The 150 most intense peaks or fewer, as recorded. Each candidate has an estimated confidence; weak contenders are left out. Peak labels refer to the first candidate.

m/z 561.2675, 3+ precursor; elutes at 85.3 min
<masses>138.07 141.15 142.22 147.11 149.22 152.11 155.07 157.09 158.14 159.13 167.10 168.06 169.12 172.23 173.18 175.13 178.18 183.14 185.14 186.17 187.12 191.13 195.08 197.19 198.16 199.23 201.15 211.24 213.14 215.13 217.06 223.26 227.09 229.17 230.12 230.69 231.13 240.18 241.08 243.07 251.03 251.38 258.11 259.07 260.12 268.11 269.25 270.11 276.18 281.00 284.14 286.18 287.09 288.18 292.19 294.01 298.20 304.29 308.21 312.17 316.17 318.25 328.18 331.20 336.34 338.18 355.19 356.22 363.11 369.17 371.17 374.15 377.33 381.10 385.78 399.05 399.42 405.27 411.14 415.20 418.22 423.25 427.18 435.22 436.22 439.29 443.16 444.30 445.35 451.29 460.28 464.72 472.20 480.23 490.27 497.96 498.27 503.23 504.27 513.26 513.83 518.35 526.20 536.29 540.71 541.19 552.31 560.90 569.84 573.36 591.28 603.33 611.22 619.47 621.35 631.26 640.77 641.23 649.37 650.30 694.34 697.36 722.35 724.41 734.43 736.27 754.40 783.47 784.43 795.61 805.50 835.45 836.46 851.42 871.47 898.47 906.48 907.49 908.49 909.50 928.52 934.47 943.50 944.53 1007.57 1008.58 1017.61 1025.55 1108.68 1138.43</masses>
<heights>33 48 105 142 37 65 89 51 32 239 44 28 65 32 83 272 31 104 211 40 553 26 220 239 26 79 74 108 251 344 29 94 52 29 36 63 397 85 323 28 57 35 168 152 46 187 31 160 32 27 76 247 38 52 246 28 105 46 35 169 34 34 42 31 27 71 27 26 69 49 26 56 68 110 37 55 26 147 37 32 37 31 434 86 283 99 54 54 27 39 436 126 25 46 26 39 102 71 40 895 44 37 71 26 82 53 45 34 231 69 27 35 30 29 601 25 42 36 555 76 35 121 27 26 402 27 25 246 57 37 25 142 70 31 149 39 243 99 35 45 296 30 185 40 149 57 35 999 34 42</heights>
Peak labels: y(1) at 175.13 | y(2) at 304.29 | y(3) at 435.22 | y(4) at 621.35 | y(5) at 734.43 | y(6) at 871.47 | y(7) at 928.52 | y(7) 2+ at 464.72 | y(8) at 1025.55 | y(8) 2+ at 513.26 | y(9) 2+ at 569.84 | b(4) 2+ at 223.26 | y(2)-H2O at 286.18 | y(4)-H2O at 603.33 | y(8)-H2O at 1007.57 | b(2)-H2O at 241.08 | b(3)-H2O at 312.17 | b(4)-H2O at 427.18 | a(2) at 231.13 | Imm-W at 159.13 | y(8)-H2O isotope at 1008.58
Leading candidate: EEADVLPGHIWMER (99%)
Modifications: none; Formula: C74H112N20O23S; Explained intensity: 38%; Order taken from the database: E1-D4

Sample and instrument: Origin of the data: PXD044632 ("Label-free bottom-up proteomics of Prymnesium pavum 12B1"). Sample origin: Prymnesium parvum. Sample conditions: strain: 12B1; material: lyophilized cell pellet; extract: tryptic peptides (urea/SDS lysate). The digestion used trypsin. Note that the data were acquired on Orbitrap Fusion with HCD fragmentation. Fragment m/z values are accurate only to about 0.5.